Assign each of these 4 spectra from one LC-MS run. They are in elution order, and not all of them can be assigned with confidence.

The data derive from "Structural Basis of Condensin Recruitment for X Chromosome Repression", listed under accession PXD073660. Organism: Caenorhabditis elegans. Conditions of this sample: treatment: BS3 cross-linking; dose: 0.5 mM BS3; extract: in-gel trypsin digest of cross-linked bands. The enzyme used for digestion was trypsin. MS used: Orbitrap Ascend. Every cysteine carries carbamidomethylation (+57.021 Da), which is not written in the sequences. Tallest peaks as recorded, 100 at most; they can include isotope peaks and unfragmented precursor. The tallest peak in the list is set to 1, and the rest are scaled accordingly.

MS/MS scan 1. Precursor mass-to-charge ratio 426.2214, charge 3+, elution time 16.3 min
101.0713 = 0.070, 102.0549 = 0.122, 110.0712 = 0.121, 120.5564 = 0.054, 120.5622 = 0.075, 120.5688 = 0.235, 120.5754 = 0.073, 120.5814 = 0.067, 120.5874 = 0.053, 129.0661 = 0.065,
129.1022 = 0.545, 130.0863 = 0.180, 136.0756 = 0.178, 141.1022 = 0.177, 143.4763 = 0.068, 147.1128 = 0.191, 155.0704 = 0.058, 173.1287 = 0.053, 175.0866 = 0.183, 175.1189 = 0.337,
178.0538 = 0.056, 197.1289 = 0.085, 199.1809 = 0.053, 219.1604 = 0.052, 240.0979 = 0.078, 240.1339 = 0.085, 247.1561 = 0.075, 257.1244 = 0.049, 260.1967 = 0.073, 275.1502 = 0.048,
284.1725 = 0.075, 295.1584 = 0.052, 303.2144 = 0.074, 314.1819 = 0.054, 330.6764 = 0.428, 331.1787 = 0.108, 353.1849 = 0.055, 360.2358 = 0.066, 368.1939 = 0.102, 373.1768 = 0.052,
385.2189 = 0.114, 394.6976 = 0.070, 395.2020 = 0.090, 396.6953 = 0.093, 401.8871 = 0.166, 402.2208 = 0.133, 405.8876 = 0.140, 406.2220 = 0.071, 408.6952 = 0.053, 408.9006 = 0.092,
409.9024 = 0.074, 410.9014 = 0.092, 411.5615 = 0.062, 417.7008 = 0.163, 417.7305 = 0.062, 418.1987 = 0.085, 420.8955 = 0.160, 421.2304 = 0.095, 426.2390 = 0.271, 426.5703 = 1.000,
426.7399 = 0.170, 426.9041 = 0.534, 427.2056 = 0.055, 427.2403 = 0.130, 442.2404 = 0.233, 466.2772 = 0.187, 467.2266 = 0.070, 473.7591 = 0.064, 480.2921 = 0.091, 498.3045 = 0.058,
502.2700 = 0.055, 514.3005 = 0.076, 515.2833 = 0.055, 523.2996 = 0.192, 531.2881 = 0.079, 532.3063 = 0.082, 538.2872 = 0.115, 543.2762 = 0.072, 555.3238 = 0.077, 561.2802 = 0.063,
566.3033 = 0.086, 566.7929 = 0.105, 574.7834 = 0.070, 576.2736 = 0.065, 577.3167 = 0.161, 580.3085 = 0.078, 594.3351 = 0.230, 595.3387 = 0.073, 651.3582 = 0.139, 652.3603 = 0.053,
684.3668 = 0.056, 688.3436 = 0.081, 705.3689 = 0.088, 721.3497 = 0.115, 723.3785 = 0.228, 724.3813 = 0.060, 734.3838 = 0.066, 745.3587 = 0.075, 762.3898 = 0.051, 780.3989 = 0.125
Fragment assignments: y1 +K 147.11 | y4 +EQK 532.31 | y5 +W[+15.9949] 734.38 | y9^2+ 574.78 | b3 +KDE 373.18 | b5 +GI 543.28 | b6 +W[+15.9949] 745.36 | y1-18 129.10 | y1-17 130.09 | y4-18 514.30 | y4-17 515.28 | imm. Q 101.07 | imm. E 102.05
Plausible peptides:
1) KDEGIW[+15.9949]EQKK - toss-up

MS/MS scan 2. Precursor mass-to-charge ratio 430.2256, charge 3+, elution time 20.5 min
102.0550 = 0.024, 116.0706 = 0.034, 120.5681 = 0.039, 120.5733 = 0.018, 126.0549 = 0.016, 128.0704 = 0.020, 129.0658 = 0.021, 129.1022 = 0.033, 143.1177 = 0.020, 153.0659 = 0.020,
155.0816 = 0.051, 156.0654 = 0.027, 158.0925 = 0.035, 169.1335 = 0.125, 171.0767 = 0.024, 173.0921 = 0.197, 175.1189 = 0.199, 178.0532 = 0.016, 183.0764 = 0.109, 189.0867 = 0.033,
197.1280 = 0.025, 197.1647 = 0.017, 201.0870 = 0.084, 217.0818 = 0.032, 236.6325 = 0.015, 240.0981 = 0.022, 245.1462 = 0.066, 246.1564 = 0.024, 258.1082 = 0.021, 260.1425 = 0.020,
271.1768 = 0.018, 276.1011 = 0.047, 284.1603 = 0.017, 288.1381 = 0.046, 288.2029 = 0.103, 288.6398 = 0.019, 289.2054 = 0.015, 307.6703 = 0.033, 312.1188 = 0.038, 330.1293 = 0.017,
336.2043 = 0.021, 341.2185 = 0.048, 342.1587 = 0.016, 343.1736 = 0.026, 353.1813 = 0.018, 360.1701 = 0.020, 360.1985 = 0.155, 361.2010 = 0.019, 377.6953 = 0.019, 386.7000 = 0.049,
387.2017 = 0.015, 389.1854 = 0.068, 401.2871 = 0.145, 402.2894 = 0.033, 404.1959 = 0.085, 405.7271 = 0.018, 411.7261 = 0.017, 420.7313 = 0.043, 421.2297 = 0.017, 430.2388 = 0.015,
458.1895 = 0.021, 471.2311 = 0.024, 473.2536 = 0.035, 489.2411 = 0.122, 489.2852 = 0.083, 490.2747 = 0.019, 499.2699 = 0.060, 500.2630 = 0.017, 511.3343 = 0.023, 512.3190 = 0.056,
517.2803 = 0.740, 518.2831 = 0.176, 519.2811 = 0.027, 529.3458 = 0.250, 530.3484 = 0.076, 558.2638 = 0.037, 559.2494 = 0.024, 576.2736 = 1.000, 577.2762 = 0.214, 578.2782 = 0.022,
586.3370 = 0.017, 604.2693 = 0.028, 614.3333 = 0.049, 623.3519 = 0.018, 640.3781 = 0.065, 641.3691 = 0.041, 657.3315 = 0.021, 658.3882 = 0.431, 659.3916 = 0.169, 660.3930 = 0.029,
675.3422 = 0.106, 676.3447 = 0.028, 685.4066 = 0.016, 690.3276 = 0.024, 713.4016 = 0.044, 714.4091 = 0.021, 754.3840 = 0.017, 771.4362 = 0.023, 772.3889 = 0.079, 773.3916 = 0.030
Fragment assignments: y1 +R 175.12 | y2 +A 246.16 | y3 +N 360.20 | y4 +E 489.24 | y5 +S 576.27 | y6 +V 675.34 | y7 +P 772.39 | y7^2+ 386.70 | b3 +[+43.0058]-KTM 404.20 | b4 +I 517.28 | b5 +P 614.33 | b5^2+ 307.67 | b6 +V 713.40 | y1-17 158.09 | y3-17 343.17 | y4-18 471.23 | y5-18 558.26 | y5-17 559.25 | y6-18 657.33 | y7-18 754.38 | y7-18^2+ 377.70 | b4-18 499.27 | a4 489.29 | a5 586.34 | a6 685.41 | internal PV-28 169.13 | internal SE-28 189.09 | internal PV 197.13 | internal SE 217.08 | internal PVS 284.16 | imm. E 102.06 | y3 13C 361.20 | y7^2+ 13C 387.20 | b4 13C 518.28 | y5 13C 577.28 | y5 13C2 578.28 | y6 13C 676.34 | b6 13C 714.41 | y7 13C 773.39
Plausible peptides:
1) [+43.0058]-KTMIPVSENAR - toss-up
2) K[+43.0058]TMIPVSENAR - long shot
The site of the modification is ambiguous.

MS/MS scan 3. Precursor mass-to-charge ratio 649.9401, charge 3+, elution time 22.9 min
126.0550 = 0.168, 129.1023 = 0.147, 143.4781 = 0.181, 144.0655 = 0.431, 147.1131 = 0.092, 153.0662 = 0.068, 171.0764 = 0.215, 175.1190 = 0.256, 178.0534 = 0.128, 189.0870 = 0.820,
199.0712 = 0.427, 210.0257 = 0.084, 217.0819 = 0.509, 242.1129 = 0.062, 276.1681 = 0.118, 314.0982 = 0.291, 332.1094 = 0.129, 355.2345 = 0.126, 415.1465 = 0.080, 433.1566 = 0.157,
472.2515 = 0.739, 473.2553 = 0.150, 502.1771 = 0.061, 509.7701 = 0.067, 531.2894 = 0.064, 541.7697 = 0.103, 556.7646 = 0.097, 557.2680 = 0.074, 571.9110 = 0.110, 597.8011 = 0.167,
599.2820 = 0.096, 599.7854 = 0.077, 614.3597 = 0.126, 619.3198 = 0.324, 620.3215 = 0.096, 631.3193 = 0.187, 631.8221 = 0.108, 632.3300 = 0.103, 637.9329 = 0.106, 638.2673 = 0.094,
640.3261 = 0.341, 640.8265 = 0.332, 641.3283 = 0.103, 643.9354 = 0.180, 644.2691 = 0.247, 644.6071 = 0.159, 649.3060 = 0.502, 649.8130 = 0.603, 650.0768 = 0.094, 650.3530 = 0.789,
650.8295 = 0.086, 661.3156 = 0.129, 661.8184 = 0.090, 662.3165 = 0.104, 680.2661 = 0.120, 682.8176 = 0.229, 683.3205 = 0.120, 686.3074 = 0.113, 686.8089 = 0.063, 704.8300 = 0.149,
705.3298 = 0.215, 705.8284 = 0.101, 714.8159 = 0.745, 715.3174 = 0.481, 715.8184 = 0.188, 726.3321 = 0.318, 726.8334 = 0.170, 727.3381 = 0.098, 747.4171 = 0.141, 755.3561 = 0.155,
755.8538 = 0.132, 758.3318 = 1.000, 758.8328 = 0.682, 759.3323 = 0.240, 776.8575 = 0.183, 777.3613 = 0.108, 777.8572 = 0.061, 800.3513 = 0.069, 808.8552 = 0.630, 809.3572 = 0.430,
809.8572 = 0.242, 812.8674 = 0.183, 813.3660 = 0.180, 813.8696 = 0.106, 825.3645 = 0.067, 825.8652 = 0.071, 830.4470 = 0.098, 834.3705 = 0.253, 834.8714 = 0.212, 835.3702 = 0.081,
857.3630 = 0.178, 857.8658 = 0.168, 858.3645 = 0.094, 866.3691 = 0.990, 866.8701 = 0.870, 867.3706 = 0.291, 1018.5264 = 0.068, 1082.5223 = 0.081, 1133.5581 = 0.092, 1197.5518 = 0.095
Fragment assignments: nothing assigned
Plausible peptides: unidentified

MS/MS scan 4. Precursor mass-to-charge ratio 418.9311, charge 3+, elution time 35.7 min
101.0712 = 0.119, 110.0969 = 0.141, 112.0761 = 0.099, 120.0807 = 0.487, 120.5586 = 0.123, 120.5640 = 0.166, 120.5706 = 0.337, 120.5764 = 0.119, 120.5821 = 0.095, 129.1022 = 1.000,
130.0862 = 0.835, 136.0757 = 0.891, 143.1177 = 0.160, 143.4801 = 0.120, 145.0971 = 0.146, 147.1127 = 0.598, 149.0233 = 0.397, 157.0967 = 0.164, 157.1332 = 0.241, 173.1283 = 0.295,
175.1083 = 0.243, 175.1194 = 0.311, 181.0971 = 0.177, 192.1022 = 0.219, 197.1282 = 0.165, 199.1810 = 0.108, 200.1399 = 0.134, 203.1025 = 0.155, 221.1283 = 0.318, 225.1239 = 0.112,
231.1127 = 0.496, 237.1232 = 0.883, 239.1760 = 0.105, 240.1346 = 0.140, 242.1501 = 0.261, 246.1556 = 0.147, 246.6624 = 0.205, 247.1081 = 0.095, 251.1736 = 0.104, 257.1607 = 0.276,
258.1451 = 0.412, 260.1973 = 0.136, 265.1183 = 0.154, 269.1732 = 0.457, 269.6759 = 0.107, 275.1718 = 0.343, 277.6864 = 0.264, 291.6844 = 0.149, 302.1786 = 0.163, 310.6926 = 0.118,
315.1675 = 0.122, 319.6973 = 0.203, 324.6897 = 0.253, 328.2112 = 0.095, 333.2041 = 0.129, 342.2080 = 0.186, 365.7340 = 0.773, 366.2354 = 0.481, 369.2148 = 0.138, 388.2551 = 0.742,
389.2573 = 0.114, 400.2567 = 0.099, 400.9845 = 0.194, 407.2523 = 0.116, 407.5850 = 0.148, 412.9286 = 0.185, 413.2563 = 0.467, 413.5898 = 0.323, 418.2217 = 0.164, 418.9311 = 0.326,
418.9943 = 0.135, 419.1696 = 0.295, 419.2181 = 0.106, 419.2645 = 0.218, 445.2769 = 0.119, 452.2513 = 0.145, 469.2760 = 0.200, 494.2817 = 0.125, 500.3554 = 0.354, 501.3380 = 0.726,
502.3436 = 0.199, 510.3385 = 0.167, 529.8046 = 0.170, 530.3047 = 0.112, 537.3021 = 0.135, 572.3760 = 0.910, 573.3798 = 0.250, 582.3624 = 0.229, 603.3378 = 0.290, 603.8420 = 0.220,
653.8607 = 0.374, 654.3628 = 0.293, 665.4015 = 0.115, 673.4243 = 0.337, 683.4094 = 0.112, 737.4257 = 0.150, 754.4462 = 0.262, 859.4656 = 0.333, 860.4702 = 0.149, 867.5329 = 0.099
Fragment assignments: y1 +K 147.11 | y2 +Q 275.17 | y3 +L 388.26 | y4 +L 501.34 | y4^2+ 251.17 | y5 +A 572.38 | b6 683.41 | b6^2+ 342.21 | b7 +A 754.45 | b8 +L 867.53 | y1-18 129.10 | y1-17 130.09 | y2-18 257.16 | y2-17 258.15 | b6-18 665.40 | b6-18^2+ 333.20 | b7-17 737.43 | b7-17^2+ 369.21 | p-18^3+ 412.93 | p-17^3+ 413.26 | p^3+ 418.93 | internal PKTAA 469.28 | internal PKTAAL 582.36 | imm. Q 101.07 | y3 13C 389.26 | p-17^3+ 13C 413.59 | y4 13C 502.34 | y5 13C 573.38
Plausible peptides:
1) K[+28.0313]EPKTAALLQK - toss-up
2) KEPK[+28.0313]TAALLQK - long shot
The site of the modification is ambiguous.